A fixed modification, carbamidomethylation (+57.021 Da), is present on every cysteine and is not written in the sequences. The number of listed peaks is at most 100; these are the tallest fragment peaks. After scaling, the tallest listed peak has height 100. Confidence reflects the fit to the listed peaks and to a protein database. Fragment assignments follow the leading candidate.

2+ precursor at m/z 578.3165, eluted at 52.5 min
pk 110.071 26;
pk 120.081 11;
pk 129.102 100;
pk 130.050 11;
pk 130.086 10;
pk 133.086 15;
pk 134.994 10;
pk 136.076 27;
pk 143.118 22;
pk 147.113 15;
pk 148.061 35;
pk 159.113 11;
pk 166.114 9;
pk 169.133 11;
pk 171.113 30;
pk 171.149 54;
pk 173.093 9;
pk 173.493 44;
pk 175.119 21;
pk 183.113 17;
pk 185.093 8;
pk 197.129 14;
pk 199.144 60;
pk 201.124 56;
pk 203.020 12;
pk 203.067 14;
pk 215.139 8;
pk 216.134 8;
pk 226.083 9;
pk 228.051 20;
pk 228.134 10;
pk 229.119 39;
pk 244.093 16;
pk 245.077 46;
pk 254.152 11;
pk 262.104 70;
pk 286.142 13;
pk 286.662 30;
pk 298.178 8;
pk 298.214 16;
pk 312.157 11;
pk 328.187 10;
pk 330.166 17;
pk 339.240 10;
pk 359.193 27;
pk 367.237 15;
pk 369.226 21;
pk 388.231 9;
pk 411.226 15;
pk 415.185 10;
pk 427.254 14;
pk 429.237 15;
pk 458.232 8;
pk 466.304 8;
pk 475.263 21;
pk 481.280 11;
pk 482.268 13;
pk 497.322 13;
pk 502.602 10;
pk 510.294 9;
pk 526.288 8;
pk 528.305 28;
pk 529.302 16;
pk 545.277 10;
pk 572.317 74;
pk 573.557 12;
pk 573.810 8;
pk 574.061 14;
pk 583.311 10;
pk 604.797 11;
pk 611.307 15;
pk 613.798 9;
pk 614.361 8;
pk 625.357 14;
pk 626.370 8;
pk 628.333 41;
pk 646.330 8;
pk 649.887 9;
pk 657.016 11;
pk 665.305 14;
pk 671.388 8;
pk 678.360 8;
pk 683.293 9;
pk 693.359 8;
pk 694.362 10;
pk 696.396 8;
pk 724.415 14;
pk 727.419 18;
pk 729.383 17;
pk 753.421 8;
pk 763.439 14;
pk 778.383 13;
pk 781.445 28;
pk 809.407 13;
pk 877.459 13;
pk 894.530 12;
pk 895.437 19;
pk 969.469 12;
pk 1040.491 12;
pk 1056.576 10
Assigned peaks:
148.061 → y1
262.104 → y2
628.333 → y6
729.383 → y7
199.144 → b2
298.214 → b3
427.254 → b4
528.305 → b5
625.357 → b6
724.415 → b7
781.445 → b8
894.530 → b9
130.050 → y1-H2O
244.093 → y2-H2O
245.077 → y2-NH3
415.185 → y4-NH3
611.307 → y6-NH3
510.294 → b5-H2O
763.439 → b8-H2O
171.149 → a2
254.152 → PVG internal
298.178 → TPV internal
312.157 → VET-H2O internal
328.187 → VVE internal
330.166 → VET internal
367.237 → PVGL internal
429.237 → VVET internal
481.280 → PVGLN internal
Proposed peptide: VVVETPVGLNE [very strong, 99%]
Modifications: none | Precursor mass error: +0.1 ppm | Intensity explained: 34%

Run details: Proteins were subjected to digestion with trypsin. Precursor fragmentation: HCD.